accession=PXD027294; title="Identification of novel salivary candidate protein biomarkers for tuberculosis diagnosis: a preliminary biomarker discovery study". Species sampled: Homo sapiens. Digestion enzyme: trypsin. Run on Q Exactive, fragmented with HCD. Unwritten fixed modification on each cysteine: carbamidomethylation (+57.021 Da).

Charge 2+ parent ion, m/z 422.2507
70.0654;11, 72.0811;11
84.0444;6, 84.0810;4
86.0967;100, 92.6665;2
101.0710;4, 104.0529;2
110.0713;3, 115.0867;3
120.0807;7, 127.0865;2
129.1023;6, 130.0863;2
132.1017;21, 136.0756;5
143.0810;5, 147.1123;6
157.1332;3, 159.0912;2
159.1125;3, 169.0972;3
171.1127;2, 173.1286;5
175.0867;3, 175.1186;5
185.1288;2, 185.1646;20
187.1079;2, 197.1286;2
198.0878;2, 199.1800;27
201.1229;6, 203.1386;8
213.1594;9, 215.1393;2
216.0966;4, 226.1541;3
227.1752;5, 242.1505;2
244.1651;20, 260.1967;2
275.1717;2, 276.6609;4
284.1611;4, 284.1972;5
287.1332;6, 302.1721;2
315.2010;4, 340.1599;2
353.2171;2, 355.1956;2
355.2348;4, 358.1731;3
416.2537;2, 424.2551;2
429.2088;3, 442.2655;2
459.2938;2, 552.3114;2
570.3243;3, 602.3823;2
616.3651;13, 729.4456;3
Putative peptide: LVAASQAAL - 99%
Chemical formula: C37H66N10O12
Bonds covered: 7 of 8
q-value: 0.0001
From protein: Albumin (ALB, P02768)
Location: 599-607
Termini: one end was not made by the enzyme
Residues the ladder does not order: L1-V2
Matched peaks: immonium L/I at 86.10; y1 at 132.10; a2 at 185.16; immonium V at 72.08; b2 at 213.16; y2 at 203.14; immonium Q-17 at 84.04; ASQ internal at 287.13; AA internal at 143.08; b3 at 284.20; immonium Q at 101.07; SQ internal at 216.10; b4 at 355.23; AASQ internal at 358.17; b6 at 570.32; AA-28 internal at 115.09; b5 at 442.27; b6-18 at 552.31; VA internal at 171.11; SQ-18 internal at 198.09; y2-18 at 185.13; b5-18 at 424.26; VAA internal at 242.15